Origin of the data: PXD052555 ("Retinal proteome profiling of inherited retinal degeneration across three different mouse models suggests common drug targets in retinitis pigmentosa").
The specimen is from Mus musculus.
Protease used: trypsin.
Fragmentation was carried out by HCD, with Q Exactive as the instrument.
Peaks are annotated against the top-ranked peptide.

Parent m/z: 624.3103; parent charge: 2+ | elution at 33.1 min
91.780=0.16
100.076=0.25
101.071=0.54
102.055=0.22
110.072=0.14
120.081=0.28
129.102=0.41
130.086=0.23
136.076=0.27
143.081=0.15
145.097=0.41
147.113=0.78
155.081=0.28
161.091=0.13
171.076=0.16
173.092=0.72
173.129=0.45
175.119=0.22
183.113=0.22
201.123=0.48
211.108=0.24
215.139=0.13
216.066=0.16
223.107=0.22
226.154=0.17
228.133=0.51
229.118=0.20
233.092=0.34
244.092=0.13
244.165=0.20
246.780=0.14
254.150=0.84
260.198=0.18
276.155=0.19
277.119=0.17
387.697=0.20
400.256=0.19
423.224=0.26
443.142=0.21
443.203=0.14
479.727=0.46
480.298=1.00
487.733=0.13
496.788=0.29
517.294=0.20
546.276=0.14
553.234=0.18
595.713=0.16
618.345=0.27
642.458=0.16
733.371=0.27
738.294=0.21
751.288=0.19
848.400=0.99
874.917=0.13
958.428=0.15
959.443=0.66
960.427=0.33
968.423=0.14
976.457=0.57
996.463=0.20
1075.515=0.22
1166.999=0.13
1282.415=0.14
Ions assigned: 101.07 = imm(Q), 102.06 = imm(E), 129.10 = y1-H2O, 130.09 = y1-NH3, 145.10 = a2, 147.11 = y1, 155.08 = b2-H2O, 173.09 = b2, 244.17 = a3, 254.15 = b3-H2O, 260.20 = y2, 479.73 = y8-H2O++, 517.29 = y4, 618.35 = y5, 733.37 = y6, 848.40 = y7, 959.44 = y8-NH3, 976.46 = y8, 1075.52 = y9
Hits:
- ATVQDDTEQLK 99%
Mods: none | Chemical formula: C51H86N14O22 | Calculated mass: 1246.6041 Da | Cleavages seen: 8 of 10 | From protein: Activity-dependent neuroprotector homeobox protein (Adnp, Q9Z103) | Organism: Mus musculus | Neutral mass: 1246.606 Da